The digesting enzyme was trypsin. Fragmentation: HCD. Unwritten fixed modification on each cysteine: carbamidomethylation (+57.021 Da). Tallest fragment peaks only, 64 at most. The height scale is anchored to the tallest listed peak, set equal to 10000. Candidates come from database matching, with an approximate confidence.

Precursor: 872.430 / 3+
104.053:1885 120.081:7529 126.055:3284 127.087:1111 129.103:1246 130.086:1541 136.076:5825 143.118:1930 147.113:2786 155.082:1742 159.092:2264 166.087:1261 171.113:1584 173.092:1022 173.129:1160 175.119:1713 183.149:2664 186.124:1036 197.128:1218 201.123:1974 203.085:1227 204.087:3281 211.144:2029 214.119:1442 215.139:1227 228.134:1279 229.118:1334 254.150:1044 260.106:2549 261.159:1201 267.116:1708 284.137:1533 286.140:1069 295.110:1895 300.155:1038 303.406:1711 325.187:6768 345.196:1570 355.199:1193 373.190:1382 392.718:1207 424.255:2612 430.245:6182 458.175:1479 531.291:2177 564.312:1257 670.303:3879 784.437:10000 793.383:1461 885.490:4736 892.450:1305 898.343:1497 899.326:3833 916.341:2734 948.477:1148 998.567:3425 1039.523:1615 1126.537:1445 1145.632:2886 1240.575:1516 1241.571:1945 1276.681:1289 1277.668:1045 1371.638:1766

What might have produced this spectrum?
M(ox)FYDNTGAPINVMFLTPGVTPWK
Posterior probability: 99%

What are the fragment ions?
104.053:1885[immonium M] 120.081:7529[immonium F] 126.055:3284[?] 127.087:1111[internal PG-28] 129.103:1246[y1-18] 130.086:1541[y1-17] 136.076:5825[immonium Y] 143.118:1930[?] 147.113:2786[y1] 155.082:1742[internal PG] 159.092:2264[immonium W] 166.087:1261[?] 171.113:1584[?] 173.092:1022[?] 173.129:1160[internal VT-28] 175.119:1713[?] 183.149:2664[internal PI-28] 186.124:1036[internal NV-28] 197.128:1218[internal LT-18] 201.123:1974[internal VT] 203.085:1227[?] 204.087:3281[?] 211.144:2029[internal PI] 214.119:1442[internal NV] 215.139:1227[internal LT] 228.134:1279[internal IN] 229.118:1334[?] 254.150:1044[internal PGV] 260.106:2549[?] 261.159:1201[internal FL] 267.116:1708[a2] 284.137:1533[internal PW] 286.140:1069[?] 295.110:1895[b2] 300.155:1038[?] 303.406:1711[?] 325.187:6768[internal PIN] 345.196:1570[?] 355.199:1193[internal TPGV] 373.190:1382[?] 392.718:1207[y7(2+)] 424.255:2612[internal PINV] 430.245:6182[y3] 458.175:1479[b3] 531.291:2177[y4] 564.312:1257[y10-18(2+)] 670.303:3879[?] 784.437:10000[y7] 793.383:1461[?] 885.490:4736[y8] 892.450:1305[?] 898.343:1497[b8-18] 899.326:3833[b8-17] 916.341:2734[b8] 948.477:1148[?] 998.567:3425[y9] 1039.523:1615[?] 1126.537:1445[?] 1145.632:2886[y10] 1240.575:1516[?] 1241.571:1945[?] 1276.681:1289[y11] 1277.668:1045[?] 1371.638:1766[?]

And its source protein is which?
Acid sphingomyelinase-like phosphodiesterase 3b (Smpdl3b, P58242, Mus musculus), residues 285 to 307.

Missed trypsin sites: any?
Zero missed sites.